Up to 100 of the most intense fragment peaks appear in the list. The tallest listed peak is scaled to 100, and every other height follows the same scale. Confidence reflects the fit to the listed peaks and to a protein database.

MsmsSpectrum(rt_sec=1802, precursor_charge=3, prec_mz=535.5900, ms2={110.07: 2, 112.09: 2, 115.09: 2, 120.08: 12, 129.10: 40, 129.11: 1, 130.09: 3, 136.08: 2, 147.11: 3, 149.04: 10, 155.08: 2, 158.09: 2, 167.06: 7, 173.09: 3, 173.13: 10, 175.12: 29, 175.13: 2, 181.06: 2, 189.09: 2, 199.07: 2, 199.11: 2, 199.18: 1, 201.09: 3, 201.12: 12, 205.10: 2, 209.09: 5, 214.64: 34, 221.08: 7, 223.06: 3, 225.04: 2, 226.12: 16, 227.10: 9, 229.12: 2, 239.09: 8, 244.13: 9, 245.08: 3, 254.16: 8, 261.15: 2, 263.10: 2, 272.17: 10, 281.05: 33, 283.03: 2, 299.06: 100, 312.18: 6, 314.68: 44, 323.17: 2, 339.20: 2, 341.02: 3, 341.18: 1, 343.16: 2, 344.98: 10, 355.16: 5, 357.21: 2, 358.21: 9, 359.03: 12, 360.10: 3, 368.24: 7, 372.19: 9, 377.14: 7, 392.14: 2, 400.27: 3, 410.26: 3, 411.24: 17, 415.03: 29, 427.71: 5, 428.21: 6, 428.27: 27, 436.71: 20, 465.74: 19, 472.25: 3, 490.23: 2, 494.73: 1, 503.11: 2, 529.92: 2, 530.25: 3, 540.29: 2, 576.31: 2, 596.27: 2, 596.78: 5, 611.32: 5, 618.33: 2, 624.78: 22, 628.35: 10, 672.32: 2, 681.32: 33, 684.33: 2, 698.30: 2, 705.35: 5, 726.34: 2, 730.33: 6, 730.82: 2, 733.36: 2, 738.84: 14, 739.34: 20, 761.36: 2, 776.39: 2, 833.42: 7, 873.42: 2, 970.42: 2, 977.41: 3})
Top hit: KDLGGFDEDAEPRR
P(correct): 99%
Formula: C67H105N21O25
Precursor error: -6.8 ppm
Intensity explained: 51%
Bond coverage: 10 of 13
Organism: Homo sapiens
Observed mass: 1603.748 Da
Residues the ladder does not order: G5-F6, A10-E11, P12-R13
Ions assigned:
* 314.68 = y5^2
* 214.64 = y3^2
* 681.32 = y12^2
* 175.12 = y1
* 428.27 = y3
* 624.78 = y11^2
* 739.34 = y13^2+i
* 436.71 = y7^2
* 411.24 = y3-NH3
* 226.12 = b2-H2O
* 738.84 = y13^2
* 201.12 = int. DL-CO
* 120.08 = immonium F
* 628.35 = y5
* 227.10 = b2-NH3
* 244.13 = b2
* 372.19 = y6^2
* 254.16 = int. PR
* 377.14 = int. GGFD
* 730.33 = y13-NH3^2
* 427.71 = y7-H2O^2
* 705.35 = a7
* 611.32 = y5-NH3
* 245.08 = int. DE
* 201.09 = int. AE
* 977.41 = b9
* 360.10 = int. DED
* 173.09 = int. AE-CO
* 410.26 = y3-H2O
* 229.12 = int. DL
* 970.42 = y8-NH3
* 726.34 = y6-NH3
* 263.10 = int. FD
* 529.92 = parent-NH3^3
* 540.29 = y4-NH3
* 343.16 = int. DLGG
* 672.32 = y12-H2O^2
* 357.21 = b3
* 596.27 = y10^2
* 112.09 = immonium R-NH3
* 733.36 = b7
* 199.11 = b4-NH3^2
* 618.33 = b6
* 158.09 = y1-NH3
* 392.14 = int. FDE
* 205.10 = int. GF
* 339.20 = b3-H2O
* 129.11 = immonium R

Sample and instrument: Material from Homo sapiens was analysed. These are HCD spectra.